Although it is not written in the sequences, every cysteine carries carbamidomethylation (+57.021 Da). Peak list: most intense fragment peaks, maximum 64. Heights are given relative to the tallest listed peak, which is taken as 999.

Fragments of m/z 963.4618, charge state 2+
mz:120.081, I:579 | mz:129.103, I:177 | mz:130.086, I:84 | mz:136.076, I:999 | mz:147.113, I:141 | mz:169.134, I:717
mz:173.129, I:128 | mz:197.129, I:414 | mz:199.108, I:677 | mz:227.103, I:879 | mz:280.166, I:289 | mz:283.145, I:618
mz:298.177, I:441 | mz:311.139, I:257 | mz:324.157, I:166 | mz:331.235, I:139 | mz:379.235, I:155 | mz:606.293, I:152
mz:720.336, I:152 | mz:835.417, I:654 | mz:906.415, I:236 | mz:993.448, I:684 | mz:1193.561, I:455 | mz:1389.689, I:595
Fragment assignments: 120.081 is immonium F, 129.103 is y1-H2O, 130.086 is y1-NH3, 136.076 is immonium Y, 147.113 is y1, 169.134 is internal PV-CO, 197.129 is internal PV, 199.108 is internal PE-CO, 227.103 is internal PE, 280.166 is internal PVT-H2O, 283.145 is a2, 298.177 is internal PVT, 311.139 is b2, 324.157 is internal PEP, 331.235 is y3, 606.293 is y5, 720.336 is y6, 906.415 is y7, 993.448 is y8, 1193.561 is y10, 1389.689 is y12
Interpretation: YFPEPVTVSWNCDALK
Conf.: 99%
Formula: C89H128N20O26S; Theoretical neutral mass: 1924.9029 Da; Share of listed intensity explained: 90%; Cleavages seen: 9 of 15; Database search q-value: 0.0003; Species: Equus caballus; Measured neutral mass: 1924.909 Da

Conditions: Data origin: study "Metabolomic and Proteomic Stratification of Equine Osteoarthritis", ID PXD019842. The sample was prepared from Equus caballus. Conditions of this sample: material: synovial fluid; extract: native (no depletion). Proteins were cut into peptides with trypsin. Data acquired on Q Exactive.